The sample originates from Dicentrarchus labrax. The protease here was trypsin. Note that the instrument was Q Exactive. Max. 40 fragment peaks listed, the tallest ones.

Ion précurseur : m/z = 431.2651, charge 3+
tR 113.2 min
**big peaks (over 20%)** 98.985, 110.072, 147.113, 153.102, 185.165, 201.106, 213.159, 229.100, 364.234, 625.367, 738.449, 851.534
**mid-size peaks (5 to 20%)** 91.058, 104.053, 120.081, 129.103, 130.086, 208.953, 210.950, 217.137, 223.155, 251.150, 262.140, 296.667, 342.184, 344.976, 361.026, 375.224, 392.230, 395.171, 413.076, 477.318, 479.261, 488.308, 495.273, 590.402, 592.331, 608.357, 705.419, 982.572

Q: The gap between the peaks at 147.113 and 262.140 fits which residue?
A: The match is aspartate (D): gap 115.027, residue mass 115.027.

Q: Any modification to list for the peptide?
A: No reportable modification.

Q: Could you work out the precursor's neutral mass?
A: Using (m/z − 1.00728) × 3, the mass is 1290.773 Da.

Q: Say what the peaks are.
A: 147.113 y1+ | 262.140 y2+ | 375.224 y3+ | 488.308 y4+ | 625.367 y5+ | 738.449 y6+ | 851.534 y7+ | 982.572 y8+ | 213.159 b2+ | 129.103 y1-H2O+ | 130.086 y1-NH3+ | 185.165 a2+ | 201.106 int(PM-CO) | 223.155 int(IH-CO) | 229.100 int(PM) | 251.150 int(IH) | 342.184 int(PMI) | 364.234 int(IIH) | 477.318 int(IIHL) | 479.261 int(HLLD) | 495.273 int(MIIH) | 592.331 int(PMIIH) | 104.053 immonium M | 110.072 immonium H

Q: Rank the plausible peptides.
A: LVPMIIHLLDK (confidence 99%)

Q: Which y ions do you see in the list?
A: y1, y2, y3, y4, y5, y6, y7 and y8.

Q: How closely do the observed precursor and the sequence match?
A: Error in ppm: +0.1 (calculated m/z 431.2651).